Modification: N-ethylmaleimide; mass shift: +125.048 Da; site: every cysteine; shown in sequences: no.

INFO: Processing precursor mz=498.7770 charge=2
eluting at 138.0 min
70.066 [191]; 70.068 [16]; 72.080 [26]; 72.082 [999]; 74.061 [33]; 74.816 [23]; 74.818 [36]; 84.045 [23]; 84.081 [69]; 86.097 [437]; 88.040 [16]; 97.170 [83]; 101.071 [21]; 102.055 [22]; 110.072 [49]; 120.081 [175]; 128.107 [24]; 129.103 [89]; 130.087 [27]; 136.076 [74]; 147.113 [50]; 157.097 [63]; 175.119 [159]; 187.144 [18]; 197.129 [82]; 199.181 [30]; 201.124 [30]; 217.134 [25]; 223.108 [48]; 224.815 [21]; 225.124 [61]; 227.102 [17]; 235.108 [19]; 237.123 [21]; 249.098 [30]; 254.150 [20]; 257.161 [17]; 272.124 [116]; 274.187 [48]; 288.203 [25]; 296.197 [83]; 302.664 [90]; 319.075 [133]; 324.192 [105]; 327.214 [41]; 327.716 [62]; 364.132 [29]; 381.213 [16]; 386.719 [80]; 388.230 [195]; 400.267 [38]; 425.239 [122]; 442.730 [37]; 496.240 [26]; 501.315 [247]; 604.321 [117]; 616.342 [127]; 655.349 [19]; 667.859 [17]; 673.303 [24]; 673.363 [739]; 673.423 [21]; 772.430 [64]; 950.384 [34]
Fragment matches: 72.08 is V immonium, 673.36 is y6, 86.10 is L/I immonium, 501.32 is y4, 388.23 is y3, 175.12 is y1, 616.34 is y5, 272.12 is int(VGD), 324.19 is b3, 129.10 is int(VG-CO), 296.20 is a3, 197.13 is a2, 386.72 is y7++, 772.43 is y7, 157.10 is int(VG), 225.12 is b2, 274.19 is y2, 496.24 is b5, 84.05 is a1, 101.07 is Q immonium, 655.35 is y6-H2O, 257.16 is y2-NH3, 88.04 is D immonium, 381.21 is b4
First choice: (pyro)-QLVGDINVR
Estimated confidence: almost certain
Precursor mass error: -0.5 ppm
Explained intensity: 66%
Bond coverage: 7 of 8
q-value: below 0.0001
Observed mass: 995.539 Da

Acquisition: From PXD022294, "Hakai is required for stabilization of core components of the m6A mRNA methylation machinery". Species: Drosophila melanogaster. The study asks how the E3 ubiquitin ligase Hakai contributes to the m6A mRNA methyltransferase complex in Drosophila S2R+ cells. Proteome analyses compared Hakai-depleted cells with lacZ dsRNA control cells using SILAC forward and reverse label swaps, and label-free proteomes were acquired for control knockdowns. Recorded for this sample: strain: S2R+; material: cells; genotype: control knockdown (lacZ dsRNA). Proteolysis: trypsin. Fragmentation by HCD; spectra measured on Q Exactive Plus.